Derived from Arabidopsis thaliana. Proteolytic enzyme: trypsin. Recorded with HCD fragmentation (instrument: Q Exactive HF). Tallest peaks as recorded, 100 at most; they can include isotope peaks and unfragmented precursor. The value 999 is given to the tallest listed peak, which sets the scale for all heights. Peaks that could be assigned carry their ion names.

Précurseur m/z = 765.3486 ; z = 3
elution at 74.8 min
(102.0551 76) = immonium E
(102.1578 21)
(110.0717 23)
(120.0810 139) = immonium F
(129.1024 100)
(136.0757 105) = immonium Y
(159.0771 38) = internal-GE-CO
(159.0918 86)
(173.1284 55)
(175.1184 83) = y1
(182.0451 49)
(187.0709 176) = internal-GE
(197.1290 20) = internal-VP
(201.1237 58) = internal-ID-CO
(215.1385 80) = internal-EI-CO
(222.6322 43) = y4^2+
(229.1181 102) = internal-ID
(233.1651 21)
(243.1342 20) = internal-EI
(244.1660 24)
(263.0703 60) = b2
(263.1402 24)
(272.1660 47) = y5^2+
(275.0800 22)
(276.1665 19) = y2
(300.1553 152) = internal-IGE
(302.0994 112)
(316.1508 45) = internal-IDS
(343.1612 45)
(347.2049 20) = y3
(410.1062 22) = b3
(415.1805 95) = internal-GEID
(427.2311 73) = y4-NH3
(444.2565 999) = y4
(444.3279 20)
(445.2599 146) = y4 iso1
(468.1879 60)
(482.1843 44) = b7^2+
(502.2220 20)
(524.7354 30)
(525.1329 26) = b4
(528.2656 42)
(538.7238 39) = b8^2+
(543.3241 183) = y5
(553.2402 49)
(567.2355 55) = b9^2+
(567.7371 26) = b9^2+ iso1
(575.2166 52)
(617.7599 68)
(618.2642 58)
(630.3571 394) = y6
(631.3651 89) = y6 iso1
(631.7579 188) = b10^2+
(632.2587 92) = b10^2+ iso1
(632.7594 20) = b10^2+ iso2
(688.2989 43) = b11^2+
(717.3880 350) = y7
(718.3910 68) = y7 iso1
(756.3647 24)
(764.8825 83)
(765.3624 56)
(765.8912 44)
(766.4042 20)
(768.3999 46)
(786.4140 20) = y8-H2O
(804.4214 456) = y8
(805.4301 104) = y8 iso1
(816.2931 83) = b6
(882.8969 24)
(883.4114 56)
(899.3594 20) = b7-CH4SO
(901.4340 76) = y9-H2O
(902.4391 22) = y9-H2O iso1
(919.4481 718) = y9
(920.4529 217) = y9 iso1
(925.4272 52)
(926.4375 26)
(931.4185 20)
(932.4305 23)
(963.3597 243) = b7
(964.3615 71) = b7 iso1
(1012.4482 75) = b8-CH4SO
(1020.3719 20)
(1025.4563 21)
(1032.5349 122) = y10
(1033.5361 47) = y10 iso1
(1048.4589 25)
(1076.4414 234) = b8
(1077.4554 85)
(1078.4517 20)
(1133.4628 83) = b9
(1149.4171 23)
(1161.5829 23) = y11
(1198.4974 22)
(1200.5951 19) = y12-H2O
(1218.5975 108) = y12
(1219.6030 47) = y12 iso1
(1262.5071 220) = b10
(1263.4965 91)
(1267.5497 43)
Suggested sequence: DM(ox)M(ox)DKYFIGEIDSSSVPATR (99%)
Formula: C97H152N24O36S2; Calculated mass: 2293.0243 Da; Mass error: -0.1 ppm; Backbone bonds with an ion: 17 of 19; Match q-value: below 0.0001; Taxon: Arabidopsis thaliana; Neutral mass: 2293.024 Da; Order not fixed by the main ion series: D1-M2, K5-Y6